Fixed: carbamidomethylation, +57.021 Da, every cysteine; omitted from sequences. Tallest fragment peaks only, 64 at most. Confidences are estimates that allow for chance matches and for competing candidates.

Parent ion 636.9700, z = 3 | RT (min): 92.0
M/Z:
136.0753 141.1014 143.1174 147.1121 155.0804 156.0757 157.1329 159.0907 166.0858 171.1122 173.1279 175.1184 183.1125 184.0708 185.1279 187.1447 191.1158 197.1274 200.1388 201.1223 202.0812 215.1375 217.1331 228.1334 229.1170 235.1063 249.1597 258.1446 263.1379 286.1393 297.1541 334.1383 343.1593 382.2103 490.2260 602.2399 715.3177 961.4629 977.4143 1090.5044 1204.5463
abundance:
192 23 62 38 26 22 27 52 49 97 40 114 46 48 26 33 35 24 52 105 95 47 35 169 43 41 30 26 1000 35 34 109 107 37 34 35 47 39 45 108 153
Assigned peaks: 166.0858 is y1 +F; 263.1379 is y2 +P; 228.1334 is b3 +GGL; 343.1593 is b4 +D; 490.2260 is b5 +F; 961.4629 is b9; 1090.5044 is b10 +E; 1204.5463 is b11 +N; 200.1388 is a3; 143.1174 is GL-CO internal; 171.1122 is GL internal; 184.0708 is NS-H2O internal; 201.1223 is LD-CO internal; 202.0812 is NS internal; 229.1170 is LD internal; 286.1393 is GLD internal
Leading candidate: GGLDFLKDDENINSQPF
Est. probability: 99%
Alternative assignments: nothing close
PTMs: none
Chemical formula: C84H125N21O30
Monoisotopic mass: 1907.8901 Da
Error: -1.0 ppm
Backbone bonds with an ion: 8 of 16
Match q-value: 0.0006
Residues the ladder does not order: G1-L3, L6-D9, I12-Q15

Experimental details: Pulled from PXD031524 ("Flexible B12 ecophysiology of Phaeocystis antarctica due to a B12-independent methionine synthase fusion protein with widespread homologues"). Species sampled: Phaeocystis antarctica. Proteins were subjected to digestion with trypsin. Data were collected on Q Exactive.